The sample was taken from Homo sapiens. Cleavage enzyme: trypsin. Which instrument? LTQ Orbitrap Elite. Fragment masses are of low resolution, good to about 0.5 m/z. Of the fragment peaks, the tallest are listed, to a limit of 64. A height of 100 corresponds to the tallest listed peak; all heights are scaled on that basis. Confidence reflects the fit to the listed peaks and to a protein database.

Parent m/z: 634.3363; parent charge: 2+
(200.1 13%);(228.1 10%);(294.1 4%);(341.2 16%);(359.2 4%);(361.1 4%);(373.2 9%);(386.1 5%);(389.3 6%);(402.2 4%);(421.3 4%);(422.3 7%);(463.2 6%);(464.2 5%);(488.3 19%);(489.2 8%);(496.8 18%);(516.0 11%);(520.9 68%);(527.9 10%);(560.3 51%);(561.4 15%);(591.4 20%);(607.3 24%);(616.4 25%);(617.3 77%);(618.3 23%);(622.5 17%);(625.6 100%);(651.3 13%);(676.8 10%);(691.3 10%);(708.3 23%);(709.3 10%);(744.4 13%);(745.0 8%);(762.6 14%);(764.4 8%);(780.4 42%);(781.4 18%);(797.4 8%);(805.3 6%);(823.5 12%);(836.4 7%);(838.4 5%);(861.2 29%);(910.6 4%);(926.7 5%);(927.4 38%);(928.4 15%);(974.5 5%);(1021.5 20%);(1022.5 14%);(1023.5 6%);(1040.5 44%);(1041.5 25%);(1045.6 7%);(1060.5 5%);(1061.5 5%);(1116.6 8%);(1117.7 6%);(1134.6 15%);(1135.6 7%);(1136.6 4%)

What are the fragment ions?
- y(5), 463.2
- y(6), 560.3
- y(7), 617.3
- y(8), 780.4
- y(9), 927.4
- y(10), 1040.5
- y(10)++, 520.9
- b(2), 228.1
- b(3), 341.2
- b(4), 488.3
- b(5), 651.3
- b(6), 708.3
- b(7), 805.3
- b(10), 1060.5
- b(6)-NH3, 691.3
- a(2), 200.1
- precursor-H2O++, 625.6
- b(4) iso1, 489.2
- y(6) iso1, 561.4
- y(7) iso1, 618.3
- b(6) iso1, 709.3
- y(8) iso1, 781.4
- y(9) iso1, 928.4
- y(10) iso1, 1041.5

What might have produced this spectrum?
NILM[Oxidation]YGPPGTGK[Label:2H(4)], very strong, 99%

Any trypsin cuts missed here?
None.

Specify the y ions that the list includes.
y5, y6, y7, y8, y9 and y10.

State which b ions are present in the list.
b2, b3, b4, b5, b6, b7 and b10.

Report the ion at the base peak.
Assignment for m/z 625.6: precursor-H2O++, i.e. the whole peptide after loss of water.